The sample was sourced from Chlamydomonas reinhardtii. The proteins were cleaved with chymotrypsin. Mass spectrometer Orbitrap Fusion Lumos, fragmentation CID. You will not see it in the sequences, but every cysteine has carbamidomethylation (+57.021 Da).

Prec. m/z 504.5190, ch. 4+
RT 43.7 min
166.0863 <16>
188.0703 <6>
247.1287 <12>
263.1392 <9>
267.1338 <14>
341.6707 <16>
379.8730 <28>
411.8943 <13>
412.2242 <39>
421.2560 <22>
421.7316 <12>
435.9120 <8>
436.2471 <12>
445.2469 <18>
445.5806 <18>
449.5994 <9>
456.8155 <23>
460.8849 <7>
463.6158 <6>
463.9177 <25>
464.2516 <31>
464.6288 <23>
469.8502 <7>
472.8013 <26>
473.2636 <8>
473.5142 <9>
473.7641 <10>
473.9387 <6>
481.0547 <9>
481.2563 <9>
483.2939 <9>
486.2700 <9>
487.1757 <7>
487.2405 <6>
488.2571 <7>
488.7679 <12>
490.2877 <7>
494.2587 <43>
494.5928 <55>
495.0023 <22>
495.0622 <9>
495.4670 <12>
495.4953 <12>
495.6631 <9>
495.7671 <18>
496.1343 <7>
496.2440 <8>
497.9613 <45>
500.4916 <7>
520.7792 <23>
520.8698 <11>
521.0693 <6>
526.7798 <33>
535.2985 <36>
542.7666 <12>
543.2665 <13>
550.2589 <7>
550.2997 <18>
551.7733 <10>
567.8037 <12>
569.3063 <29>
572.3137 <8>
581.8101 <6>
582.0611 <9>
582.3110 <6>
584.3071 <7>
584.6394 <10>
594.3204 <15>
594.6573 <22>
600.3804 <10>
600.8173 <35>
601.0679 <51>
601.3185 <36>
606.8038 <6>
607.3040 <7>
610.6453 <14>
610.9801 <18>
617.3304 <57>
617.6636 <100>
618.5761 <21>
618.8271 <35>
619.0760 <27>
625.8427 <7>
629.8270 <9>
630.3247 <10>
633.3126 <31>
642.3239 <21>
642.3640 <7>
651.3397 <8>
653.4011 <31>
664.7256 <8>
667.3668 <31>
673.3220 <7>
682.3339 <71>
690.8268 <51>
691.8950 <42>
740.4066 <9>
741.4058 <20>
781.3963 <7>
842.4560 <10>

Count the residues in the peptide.
Number of residues: 18.

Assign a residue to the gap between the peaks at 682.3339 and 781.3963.
That is a gap of 99.0624, so it matches valine (V) (residue mass 99.0684).

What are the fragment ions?
y1 +F (166.09) | y3 +RV (421.26) | y4 +N (535.30) | y5 +M(ox) (682.33) | y5++ (341.67) | y6 +V (781.40) | y8++ +PP (488.26) | y15++ (842.46) | y15++++ (421.73) | y16+++ +P (594.32) | b10++ (520.78) | b11++ +P (569.31) | b11+++ (379.87) | b12+++ +P (412.22) | b13++ +V (667.37) | b13+++ (445.25) | b14+++ +M(ox) (494.26) | b16+++ +NR (584.31) | b17+++ +V (617.33) | b13+++ 13C (445.58) | b14+++ 13C (494.59) | b16+++ 13C (584.64) | y16+++ 13C (594.66) | b17+++ 13C (617.66)

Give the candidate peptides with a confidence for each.
SFPHAKISTAPPVM(ox)NRVF (0.99)